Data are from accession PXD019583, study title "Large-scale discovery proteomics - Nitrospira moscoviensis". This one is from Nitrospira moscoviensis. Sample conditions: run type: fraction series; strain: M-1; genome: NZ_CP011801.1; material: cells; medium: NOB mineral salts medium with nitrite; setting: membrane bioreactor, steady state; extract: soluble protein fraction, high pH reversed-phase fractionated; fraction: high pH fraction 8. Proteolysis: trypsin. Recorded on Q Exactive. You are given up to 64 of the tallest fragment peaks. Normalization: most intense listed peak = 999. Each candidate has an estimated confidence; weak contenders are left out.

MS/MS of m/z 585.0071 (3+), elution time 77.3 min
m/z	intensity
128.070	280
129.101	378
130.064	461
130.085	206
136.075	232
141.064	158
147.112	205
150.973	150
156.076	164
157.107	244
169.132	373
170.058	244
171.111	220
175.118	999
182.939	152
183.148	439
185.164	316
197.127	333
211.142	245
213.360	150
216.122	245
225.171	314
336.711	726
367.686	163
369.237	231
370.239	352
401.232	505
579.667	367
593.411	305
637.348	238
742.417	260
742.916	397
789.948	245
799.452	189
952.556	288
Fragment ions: 175.118 -> y1+ | 336.711 -> y5++ | 401.232 -> y6++ | 637.348 -> y10++ | 742.417 -> y12++ | 593.411 -> b5+ | 952.556 -> b8+ | 789.948 -> b13++ | 157.107 -> y1-H2O+ | 742.916 -> y12++ M+1
Putative peptide: RLPILPFDELRLDR (confidence 0.90)
Mods: none; Explained intensity: 39%; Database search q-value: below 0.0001